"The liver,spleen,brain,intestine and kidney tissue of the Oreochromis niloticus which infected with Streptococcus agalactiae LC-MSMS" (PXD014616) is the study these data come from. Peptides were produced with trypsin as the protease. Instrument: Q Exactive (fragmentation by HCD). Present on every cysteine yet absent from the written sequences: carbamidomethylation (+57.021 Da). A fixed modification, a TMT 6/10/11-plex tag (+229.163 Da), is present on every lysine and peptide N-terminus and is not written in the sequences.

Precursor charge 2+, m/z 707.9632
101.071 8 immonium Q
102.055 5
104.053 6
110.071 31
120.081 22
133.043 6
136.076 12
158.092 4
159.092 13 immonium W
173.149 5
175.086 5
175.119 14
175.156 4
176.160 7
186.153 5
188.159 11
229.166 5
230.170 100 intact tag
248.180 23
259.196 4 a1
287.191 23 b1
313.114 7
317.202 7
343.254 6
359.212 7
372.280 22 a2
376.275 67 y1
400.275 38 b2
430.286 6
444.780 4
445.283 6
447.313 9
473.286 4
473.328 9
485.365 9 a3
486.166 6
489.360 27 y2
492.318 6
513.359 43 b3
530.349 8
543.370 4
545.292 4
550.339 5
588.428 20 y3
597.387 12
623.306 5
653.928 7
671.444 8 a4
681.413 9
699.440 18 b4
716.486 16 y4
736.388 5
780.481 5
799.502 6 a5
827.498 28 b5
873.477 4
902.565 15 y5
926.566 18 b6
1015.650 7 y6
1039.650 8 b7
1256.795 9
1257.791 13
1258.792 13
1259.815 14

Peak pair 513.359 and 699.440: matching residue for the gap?
Here the gap is 186.081, a match for tryptophan (W) with its residue mass of 186.079.

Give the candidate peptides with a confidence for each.
  GLLWQVIK	secure